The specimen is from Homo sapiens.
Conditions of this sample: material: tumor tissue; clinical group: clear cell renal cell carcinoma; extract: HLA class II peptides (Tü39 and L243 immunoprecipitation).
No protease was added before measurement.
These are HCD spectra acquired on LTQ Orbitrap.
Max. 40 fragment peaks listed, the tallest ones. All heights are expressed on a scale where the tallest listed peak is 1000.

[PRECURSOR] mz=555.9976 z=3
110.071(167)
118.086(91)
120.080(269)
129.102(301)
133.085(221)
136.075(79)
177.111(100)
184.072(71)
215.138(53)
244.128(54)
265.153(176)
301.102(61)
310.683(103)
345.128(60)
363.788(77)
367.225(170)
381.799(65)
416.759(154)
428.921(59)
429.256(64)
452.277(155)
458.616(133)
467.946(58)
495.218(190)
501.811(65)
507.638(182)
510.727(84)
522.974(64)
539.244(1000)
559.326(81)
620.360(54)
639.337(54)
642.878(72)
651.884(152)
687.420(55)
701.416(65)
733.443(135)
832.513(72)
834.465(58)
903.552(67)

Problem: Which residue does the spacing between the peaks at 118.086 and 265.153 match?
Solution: gap=147.067; residue=phenylalanine (F); residue mass=147.068

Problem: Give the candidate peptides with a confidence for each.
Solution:
#1 HGARVVLVAVDKGVFV: 99%

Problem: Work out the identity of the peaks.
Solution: [(110.071, "imm H"), (118.086, "y1"), (120.080, "imm F"), (244.128, "int. DK"), (265.153, "y2"), (310.683, "b6++"), (367.225, "b7++"), (416.759, "b8++"), (452.277, "b9++"), (501.811, "b10++"), (559.326, "b11++"), (620.360, "b6"), (642.878, "b13-H2O++"), (651.884, "b13++"), (701.416, "b14++"), (733.443, "b7"), (832.513, "b8"), (834.465, "y8"), (903.552, "b9")]

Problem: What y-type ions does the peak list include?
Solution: y1, y2 and y8.